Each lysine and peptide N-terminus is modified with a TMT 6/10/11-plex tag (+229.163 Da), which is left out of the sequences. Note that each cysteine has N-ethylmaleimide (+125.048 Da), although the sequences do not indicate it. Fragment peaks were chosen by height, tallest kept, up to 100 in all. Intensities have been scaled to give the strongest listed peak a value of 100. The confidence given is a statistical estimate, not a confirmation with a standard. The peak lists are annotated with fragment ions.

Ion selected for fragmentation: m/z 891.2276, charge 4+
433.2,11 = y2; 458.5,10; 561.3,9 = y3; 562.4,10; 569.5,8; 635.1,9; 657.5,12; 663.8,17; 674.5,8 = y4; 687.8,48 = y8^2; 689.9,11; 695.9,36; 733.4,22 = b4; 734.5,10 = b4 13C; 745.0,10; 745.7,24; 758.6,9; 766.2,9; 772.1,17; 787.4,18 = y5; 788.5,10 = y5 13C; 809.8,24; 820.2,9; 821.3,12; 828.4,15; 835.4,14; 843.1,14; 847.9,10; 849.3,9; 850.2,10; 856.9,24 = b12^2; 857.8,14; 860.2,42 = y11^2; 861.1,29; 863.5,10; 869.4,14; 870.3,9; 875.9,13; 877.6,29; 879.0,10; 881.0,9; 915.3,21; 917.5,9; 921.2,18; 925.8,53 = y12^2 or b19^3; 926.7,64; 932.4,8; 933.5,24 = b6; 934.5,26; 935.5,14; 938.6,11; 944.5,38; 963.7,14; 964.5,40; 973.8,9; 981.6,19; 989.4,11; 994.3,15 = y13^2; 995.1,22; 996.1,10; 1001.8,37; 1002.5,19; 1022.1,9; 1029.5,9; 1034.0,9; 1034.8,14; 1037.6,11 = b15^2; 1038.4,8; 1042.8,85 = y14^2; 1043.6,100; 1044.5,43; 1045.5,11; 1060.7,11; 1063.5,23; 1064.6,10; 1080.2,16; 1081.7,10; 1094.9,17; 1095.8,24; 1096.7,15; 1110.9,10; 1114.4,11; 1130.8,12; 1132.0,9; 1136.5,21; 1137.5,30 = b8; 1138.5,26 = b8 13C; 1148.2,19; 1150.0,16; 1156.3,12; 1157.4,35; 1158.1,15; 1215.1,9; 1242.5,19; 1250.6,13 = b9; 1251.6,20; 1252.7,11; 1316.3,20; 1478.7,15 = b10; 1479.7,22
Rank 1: FIQDSIFGLCPHMTEDNKDLIQGK [99%]
Backbone bonds with an ion: 14 of 23
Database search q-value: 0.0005
Protein match: Protein disulfide-isomerase A3 (Pdia3, P27773)
Position in protein: 235-258
Organism: Mus musculus
Measured neutral mass: 3560.881 Da
Order not fixed by the main ion series: F1-D4, S5-I6, F7-G8, T14-E15, N17-D19, G23-K24

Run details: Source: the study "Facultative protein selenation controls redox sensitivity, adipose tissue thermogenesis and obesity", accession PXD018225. Sample: Mus musculus. The protease here was trypsin. Spectra were recorded on LTQ Orbitrap Velos using CID fragmentation. Fragments were measured at unit resolution, so match them within 0.5 m/z.